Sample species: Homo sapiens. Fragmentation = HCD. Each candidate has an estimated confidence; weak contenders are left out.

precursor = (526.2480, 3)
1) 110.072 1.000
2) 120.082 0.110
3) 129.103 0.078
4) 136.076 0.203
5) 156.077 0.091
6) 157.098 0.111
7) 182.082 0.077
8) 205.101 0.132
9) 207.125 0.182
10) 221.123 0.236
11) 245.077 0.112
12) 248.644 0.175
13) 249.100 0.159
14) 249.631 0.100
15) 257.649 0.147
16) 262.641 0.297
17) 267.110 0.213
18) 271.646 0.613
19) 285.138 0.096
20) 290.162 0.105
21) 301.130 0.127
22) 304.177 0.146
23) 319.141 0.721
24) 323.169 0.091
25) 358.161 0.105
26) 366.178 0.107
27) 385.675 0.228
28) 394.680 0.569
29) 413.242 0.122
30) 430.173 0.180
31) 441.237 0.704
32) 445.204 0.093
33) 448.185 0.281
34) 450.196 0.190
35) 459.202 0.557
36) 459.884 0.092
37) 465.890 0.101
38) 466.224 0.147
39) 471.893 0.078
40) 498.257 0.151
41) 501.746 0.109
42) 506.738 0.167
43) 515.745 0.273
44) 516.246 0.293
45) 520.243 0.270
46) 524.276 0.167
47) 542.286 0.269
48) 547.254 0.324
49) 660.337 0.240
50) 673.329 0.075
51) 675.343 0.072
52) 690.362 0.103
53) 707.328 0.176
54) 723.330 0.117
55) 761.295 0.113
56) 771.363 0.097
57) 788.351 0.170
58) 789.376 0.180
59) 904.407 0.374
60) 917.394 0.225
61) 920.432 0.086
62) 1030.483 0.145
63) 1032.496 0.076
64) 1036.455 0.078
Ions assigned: {"110.07": "immonium H", "120.08": "immonium F", "136.08": "immonium Y", "182.08": "y1", "221.12": "b3^2", "245.08": "int. DE", "249.10": "int. EH-H2O", "262.64": "b4-H2O^2", "267.11": "int. EH", "271.65": "b4^2", "285.14": "int. FH", "301.13": "y2-H2O", "304.18": "b2", "319.14": "y2", "358.16": "int. DEL", "366.18": "int. VEH", "385.68": "b6-H2O^2", "394.68": "b6^2", "413.24": "a3", "430.17": "y3-H2O", "441.24": "b3", "448.19": "y3", "450.20": "b7-H2O^2", "459.20": "b7^2", "506.74": "b8-H2O^2", "515.75": "b8^2", "516.25": "b8^2 13C", "520.24": "prec-H2O^3", "524.28": "b4-H2O", "542.29": "b4", "547.25": "y4", "660.34": "y5", "673.33": "b5", "771.36": "y6-H2O", "788.35": "b6", "789.38": "y6", "904.41": "y7", "917.39": "b7", "1030.48": "b8"}
Assignment: RFHTMDELVEHY - firm
Formula: C70H101N19O21S
Theoretical neutral mass: 1575.7140 Da
Error: +5.2 ppm
Matched intensity: 79%
Cleavages seen: 10 of 11
Organism: Homo sapiens
Measured neutral mass: 1575.722 Da
Order not shown by the fragments: R1-F2